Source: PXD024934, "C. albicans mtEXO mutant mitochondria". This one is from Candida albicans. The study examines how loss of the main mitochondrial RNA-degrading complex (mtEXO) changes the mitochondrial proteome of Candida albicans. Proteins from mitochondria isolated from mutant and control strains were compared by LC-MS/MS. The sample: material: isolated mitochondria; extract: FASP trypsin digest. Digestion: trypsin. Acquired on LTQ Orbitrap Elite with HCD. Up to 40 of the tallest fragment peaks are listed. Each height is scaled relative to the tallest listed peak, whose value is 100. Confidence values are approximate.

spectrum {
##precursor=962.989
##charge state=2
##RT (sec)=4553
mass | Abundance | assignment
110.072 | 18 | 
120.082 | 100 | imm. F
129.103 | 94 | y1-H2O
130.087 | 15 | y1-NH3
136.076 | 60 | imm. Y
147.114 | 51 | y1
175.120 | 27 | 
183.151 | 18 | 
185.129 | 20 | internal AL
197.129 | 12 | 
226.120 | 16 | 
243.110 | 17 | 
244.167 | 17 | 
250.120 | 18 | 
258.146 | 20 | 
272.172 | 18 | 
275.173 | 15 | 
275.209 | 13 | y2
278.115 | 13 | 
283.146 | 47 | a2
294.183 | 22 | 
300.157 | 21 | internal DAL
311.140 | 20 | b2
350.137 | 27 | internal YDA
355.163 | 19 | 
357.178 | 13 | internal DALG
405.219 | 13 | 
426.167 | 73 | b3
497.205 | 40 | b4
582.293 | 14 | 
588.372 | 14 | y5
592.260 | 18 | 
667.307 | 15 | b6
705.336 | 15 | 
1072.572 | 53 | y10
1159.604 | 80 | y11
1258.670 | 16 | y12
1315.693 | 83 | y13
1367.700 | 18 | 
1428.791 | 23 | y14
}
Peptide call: FYDALGVSPNASDAELKK - near certain
PTMs: none; Calculated mass: 1923.9578 Da; Cleavages seen: 10 of 17; From protein: Type I HSP40 co-chaperone (YDJ1, A0A1D8PSQ3); Residues: 7-24; Organism: Candida albicans